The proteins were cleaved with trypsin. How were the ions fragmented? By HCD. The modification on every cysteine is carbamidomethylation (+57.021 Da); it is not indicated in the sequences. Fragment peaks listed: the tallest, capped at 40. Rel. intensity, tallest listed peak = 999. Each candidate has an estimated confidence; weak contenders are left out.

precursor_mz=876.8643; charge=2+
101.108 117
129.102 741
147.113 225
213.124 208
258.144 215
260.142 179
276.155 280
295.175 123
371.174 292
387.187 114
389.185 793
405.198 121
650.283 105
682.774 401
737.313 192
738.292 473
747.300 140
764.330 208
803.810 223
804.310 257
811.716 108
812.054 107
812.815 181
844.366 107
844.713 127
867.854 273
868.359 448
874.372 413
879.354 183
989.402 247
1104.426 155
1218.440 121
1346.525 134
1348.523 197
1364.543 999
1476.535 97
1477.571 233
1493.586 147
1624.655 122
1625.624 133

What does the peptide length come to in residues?
Peptide length = 14 residues.

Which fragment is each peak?
147.113	y1
276.155	y2
405.198	y3
650.283	y5
737.313	y6
874.372	y7
989.402	y8
1104.426	y9
1364.543	y11
682.774	y11^2+
1493.586	y12
747.300	y12^2+
812.815	y13^2+
260.142	b2
389.185	b3
764.330	b6
879.354	b7
1348.523	b11
1477.571	b12
803.810	b13^2+
129.102	y1-18
258.144	y2-18
387.187	y3-18
1346.525	y11-18
738.292	y12-18^2+
804.310	y13-17^2+
371.174	b3-18
101.108	a1
867.854	parent-18^2+
868.359	parent-17^2+

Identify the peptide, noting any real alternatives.
- KMEPYDDHSNMEEK (firm, 99%)

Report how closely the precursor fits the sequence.
Taking 876.8638 as the calculated m/z, the error equals +0.5 ppm.

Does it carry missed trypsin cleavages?
1, namely after K1.

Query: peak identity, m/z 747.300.
Assignment for m/z 747.300: y12^2+, i.e. the last 12 residues (EPYDDHSNMEEK), charge 2+.

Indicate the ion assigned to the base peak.
You are looking at y11 at m/z 1364.543, which corresponds to the last 11 residues (PYDDHSNMEEK), charge 1+.